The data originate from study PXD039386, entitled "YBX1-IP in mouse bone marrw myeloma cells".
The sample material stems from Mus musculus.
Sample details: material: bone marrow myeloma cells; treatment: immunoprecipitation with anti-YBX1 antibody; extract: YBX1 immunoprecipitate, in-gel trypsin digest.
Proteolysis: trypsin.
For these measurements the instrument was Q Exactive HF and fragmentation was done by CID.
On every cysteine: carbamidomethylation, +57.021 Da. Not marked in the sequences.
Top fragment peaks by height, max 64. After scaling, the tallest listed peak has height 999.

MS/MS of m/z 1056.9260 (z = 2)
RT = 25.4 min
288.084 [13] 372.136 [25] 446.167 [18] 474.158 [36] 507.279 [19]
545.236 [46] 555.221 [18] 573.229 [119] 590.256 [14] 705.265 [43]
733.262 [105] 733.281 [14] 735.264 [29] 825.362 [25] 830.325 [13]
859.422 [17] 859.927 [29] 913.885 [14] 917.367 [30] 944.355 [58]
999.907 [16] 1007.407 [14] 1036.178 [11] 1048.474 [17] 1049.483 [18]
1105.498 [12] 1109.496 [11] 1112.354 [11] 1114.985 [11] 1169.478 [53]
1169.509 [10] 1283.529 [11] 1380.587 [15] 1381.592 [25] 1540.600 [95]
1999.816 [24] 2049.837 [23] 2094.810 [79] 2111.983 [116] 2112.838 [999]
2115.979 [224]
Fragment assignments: 288.084 is b3; 446.167 is a4; 474.158 is b4; 545.236 is a5; 555.221 is b5-18; 573.229 is b5; 705.265 is a6; 733.262 is b6; 825.362 is y7; 830.325 is b7; 944.355 is b8; 1169.478 is y10; 1283.529 is y11; 1380.587 is y12; 1381.592 is y12 iso1; 1540.600 is y13; 2112.838 is prec
Sequence: N(deam)GDWVCPNPSCGNM(ox)NFAR
Reliability: fairly confident
Chemical formula: C86H125N27O30S3; Error: +6.0 ppm; Cleavages seen: 7 of 17; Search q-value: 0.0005; Protein match: TAF15 RNA polymerase II, TATA box binding protein (TBP)-associated factor (Taf15, Q8BQ46); Protein positions: 353-370; Order not fixed by the main ion series: N1-D3, P9-C11, G12-R18